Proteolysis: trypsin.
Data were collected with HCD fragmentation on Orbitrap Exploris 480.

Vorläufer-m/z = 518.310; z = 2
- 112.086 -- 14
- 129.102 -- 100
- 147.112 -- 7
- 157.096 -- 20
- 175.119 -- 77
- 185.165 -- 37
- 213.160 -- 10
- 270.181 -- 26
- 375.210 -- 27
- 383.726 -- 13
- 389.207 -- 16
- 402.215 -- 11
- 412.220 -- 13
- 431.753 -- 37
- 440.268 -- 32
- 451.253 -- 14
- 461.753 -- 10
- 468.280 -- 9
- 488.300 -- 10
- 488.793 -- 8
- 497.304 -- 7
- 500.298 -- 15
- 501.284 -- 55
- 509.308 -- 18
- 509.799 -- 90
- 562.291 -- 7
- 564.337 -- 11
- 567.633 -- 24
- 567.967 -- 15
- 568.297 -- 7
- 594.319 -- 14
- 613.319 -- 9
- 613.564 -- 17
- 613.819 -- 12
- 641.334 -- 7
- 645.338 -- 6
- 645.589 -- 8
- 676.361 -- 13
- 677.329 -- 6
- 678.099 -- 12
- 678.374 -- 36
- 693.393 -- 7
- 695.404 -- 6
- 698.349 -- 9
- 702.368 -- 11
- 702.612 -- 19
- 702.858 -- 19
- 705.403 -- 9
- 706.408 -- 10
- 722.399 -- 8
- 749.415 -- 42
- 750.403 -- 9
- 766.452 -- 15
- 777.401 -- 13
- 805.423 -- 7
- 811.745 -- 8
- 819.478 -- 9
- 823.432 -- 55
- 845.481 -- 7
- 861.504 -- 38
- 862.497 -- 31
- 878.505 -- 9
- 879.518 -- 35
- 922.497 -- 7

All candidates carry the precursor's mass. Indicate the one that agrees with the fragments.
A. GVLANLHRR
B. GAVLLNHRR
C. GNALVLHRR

The peptide is GVLANLHRR (A).

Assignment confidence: 0.90
Ion assignments: y1 = 175.119; y3 = 468.280; y5 = 695.404; y6 = 766.452; y6++ = 383.726; y7 = 879.518; y7++ = 440.268; b2 = 157.096; b3 = 270.181; b7 = 705.403; b8 = 861.504; y3-NH3 = 451.253; y4-NH3 = 564.337; y5-NH3 = 678.374; y6-NH3 = 749.415; y6-NH3++ = 375.210; y7-NH3 = 862.497; y7-NH3++ = 431.753; a2 = 129.102; precursor-H2O++ = 509.308; precursor-NH3++ = 509.799; internal VL-CO = 185.165; internal VL = 213.160; immonium R-NH3 = 112.086